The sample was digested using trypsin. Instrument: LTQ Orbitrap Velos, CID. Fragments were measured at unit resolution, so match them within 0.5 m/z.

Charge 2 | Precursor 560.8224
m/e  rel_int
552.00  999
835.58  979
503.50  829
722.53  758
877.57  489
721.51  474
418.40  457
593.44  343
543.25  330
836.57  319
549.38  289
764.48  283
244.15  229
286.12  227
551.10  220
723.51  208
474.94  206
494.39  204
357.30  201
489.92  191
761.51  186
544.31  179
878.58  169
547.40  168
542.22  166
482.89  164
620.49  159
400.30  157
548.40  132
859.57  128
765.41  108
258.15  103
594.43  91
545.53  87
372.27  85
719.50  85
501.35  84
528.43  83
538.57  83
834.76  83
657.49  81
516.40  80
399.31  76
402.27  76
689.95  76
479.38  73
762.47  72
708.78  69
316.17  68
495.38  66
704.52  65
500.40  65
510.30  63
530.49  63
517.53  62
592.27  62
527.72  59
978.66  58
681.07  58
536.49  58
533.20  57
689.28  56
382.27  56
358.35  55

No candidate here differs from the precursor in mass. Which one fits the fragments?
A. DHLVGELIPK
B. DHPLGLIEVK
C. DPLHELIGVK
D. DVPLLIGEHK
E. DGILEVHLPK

Answer E: DGILEVHLPK. b and y ions with a match: 6 for A, 1 for B, 2 for C, 3 for D and 15 for E.

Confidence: 99%
Peak assignments:
y2	244.15
y3	357.30
y4	494.39
y5	593.44
y6	722.53
y7	835.58
y7^2	418.40
y8^2	474.94
y9^2	503.50
b3	286.12
b4	399.31
b5	528.43
b7	764.48
b8	877.57
y6-H2O	704.52
b4-NH3	382.27
b5-H2O	510.30
b8-H2O	859.57
a3	258.15
a5	500.40
precursor-H2O^2	552.00
y3+i	358.35
y4+i	495.38
y5+i	594.43
y6+i	723.51
b7+i	765.41
y7+i	836.57
b8+i	878.58